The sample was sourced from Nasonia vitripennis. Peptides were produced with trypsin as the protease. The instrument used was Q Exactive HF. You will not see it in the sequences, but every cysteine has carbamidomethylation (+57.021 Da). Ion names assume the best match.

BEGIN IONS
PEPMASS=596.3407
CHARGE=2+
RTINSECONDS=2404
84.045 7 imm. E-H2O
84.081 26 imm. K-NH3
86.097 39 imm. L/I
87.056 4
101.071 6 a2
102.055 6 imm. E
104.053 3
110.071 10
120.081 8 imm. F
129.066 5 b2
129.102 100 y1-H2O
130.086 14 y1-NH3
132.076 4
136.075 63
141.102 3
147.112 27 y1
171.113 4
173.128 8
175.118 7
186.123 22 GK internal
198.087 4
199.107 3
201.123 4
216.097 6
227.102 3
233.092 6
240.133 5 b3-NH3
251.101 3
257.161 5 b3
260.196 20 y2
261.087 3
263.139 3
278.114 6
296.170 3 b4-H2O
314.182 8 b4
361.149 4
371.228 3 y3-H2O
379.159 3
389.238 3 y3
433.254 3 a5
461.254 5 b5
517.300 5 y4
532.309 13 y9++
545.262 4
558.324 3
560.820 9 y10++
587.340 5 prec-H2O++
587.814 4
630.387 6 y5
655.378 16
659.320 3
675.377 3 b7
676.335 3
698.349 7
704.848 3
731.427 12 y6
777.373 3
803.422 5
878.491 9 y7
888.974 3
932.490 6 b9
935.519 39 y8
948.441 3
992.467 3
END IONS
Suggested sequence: AGKGFTLQELK
ID confidence: 0.99
Formula: C54H90N14O16
Calculated mass: 1190.6659 Da
Intensity explained: 66%
Bond coverage: 10 of 10
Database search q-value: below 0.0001
Protein: 60S ribosomal protein L13 (100116342, K7IV97)
Position in protein: 70-80
Species: Nasonia vitripennis